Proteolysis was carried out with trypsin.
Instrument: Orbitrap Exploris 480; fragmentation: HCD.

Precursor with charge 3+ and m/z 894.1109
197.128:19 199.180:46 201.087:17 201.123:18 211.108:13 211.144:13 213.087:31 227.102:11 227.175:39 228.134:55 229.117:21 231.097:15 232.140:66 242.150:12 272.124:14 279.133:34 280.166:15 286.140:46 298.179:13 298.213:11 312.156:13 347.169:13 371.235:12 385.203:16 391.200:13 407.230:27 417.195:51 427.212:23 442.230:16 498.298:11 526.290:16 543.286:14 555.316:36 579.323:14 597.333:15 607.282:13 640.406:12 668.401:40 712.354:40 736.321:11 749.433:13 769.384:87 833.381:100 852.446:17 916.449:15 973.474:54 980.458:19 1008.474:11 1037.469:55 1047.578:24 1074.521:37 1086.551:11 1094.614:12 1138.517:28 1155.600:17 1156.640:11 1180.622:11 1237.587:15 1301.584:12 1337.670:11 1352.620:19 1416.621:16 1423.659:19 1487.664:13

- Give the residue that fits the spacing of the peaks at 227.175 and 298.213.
  The gap is 71.038, which matches alanine (A), residue mass 71.037.

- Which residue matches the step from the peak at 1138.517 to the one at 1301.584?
  Delta = 163.067; match: tyrosine (Y) (residue mass 163.063).

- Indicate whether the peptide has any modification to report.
  Yes, the peptide is modified: oxidation on M21.

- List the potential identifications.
  LLAEAGLPVTEVADYTGFPEM(ox)LDGR, near certain, 99%

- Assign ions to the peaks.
  833.381: y7
769.384: y7-CH4SO
232.140: y2
1037.469: y9
973.474: y9-CH4SO
417.195: y7(2+)
199.180: a2
286.140: VAD internal
668.401: b7
227.175: b2
1074.521: y10-CH4SO
555.316: b6
1138.517: y10
1423.659: y13-CH4SO
980.458: y8
1352.620: y12-CH4SO
526.290: PVTEV internal
1416.621: y12
1237.587: y11-CH4SO
280.166: PVT-H2O internal
916.449: y8-CH4SO
543.286: y5-CH4SO
272.124: AEA internal
298.179: PVT internal
607.282: y5
1487.664: y13
347.169: y3
1094.614: b11
640.406: a7
1301.584: y11
242.150: AGL internal
298.213: b3
498.298: b5
736.321: y6

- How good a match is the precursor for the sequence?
  A theoretical m/z of 894.1107 puts the error at +0.3 ppm.

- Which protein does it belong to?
  Bifunctional purine biosynthesis protein PurH (purH, Q1LRB3), residues 38 to 62.

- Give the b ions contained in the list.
  b2, b3, b5, b6, b7 and b11.